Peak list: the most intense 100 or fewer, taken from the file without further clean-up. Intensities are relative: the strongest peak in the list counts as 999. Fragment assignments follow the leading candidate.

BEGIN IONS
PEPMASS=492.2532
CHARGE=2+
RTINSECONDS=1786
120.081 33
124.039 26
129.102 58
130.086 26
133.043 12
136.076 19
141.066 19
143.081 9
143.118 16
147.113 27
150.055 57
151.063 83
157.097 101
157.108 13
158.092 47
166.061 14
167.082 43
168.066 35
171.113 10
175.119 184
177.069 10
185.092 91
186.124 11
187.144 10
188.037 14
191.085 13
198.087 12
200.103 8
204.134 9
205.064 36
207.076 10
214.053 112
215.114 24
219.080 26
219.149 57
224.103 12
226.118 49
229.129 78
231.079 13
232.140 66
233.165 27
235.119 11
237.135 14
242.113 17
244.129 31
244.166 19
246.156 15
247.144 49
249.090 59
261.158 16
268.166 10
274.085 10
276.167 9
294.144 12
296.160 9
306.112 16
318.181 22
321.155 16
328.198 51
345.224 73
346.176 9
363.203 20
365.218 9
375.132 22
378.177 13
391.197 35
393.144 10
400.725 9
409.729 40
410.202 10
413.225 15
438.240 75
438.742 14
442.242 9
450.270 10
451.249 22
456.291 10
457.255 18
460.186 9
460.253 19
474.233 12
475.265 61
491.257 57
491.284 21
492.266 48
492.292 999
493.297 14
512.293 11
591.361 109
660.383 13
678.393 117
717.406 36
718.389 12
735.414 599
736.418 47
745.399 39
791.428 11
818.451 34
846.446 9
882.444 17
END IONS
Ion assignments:
735.414 y7
175.119 y1
678.393 y6
591.361 y5
185.092 b2-CH4SO
345.224 y3
232.140 y2
475.265 y4-NH3
249.090 b2
219.149 internal VF-CO
328.198 y3-NH3
247.144 internal VF
226.118 internal GSV-H2O
158.092 y1-NH3
736.418 y7 M+1
205.064 internal M[+15.9949]G
717.406 y7-H2O
391.197 internal GSVF
818.451 y8-CH4SO
120.081 imm F
244.129 internal GSV
233.165 internal FI-CO
215.114 y2-NH3
375.132 b4-H2O
318.181 internal FIG
460.253 p-CH4SO²⁺
882.444 y8
242.113 b3-CH4SO
306.112 b3
261.158 internal FI
143.118 internal IG-CO
157.108 y1-H2O
660.383 y6-H2O
231.079 b2-H2O
718.389 y7-NH3
177.069 internal M[+15.9949]G-CO
393.144 b4
171.113 internal IG
Best match: TM[+15.9949]GSVFIGR, 0.99
Modified residues: oxidation on M2
Elemental formula: C42H70N12O13S
Monoisotopic mass: 982.4906 Da
Mass error: +1.3 ppm
Matched intensity: 46%
From protein: Caspase-1 (CASP1, P29466)
Location: 344-352

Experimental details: The specimen is from Homo sapiens. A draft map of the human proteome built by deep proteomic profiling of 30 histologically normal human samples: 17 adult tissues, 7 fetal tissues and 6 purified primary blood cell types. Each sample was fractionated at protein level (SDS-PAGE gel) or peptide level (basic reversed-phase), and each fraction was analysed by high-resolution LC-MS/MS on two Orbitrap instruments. Fragmented by HCD.